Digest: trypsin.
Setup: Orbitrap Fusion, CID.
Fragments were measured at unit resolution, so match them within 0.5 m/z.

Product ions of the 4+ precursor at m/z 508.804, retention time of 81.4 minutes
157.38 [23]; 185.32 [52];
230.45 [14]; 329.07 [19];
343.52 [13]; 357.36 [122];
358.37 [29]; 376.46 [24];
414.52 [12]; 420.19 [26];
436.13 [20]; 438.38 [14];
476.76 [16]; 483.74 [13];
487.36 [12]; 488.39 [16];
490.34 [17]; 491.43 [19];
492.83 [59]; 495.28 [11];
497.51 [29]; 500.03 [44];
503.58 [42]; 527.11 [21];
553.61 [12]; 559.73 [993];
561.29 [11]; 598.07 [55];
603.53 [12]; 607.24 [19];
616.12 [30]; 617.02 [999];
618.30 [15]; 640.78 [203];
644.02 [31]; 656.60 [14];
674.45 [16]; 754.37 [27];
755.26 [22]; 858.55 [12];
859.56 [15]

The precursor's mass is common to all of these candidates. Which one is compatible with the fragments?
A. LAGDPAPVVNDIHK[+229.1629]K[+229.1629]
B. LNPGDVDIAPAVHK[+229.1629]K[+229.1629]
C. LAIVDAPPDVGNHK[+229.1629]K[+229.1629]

The answer is A.

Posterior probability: 0.99
Assignments:
617.02 → y13+++
559.73 → y11+++
640.78 → y14+++
357.36 → b4+
185.32 → b2+
503.58 → y9+++
376.46 → y1+
157.38 → a2+